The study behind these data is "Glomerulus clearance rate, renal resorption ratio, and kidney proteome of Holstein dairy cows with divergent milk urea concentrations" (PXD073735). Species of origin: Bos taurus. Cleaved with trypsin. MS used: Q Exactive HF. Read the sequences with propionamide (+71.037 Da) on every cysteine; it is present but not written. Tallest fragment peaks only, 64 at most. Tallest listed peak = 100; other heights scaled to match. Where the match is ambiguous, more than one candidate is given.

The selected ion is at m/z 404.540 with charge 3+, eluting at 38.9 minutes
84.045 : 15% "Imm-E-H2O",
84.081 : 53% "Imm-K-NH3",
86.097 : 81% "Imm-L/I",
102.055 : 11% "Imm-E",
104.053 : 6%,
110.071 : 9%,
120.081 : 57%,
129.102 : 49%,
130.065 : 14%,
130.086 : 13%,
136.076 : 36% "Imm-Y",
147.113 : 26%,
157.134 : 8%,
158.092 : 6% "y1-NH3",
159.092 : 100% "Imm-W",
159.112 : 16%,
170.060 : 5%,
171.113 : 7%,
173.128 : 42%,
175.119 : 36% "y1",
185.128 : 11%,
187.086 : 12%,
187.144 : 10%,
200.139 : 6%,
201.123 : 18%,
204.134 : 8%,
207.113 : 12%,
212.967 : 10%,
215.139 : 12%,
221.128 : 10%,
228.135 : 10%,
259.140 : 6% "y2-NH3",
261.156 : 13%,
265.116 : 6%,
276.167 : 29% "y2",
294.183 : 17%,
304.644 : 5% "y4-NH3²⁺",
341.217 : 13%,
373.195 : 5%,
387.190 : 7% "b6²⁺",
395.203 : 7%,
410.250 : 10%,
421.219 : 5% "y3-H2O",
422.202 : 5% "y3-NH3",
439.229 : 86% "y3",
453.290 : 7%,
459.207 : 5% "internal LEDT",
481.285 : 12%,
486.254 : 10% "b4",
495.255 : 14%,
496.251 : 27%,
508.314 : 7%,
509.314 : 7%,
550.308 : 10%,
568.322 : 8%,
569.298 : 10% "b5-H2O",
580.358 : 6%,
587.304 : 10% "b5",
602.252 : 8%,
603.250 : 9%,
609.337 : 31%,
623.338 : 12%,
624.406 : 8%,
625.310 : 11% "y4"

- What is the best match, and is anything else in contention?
    KLEDTWYTR | 99%
Likely also present: RPVGASFSFGGK (3+, m/z 403.88): 147.113 = y1, 204.134 = y2, 261.156 = y3, 410.250 = b4, 481.285 = b5, 495.255 = y5, 568.322 = b6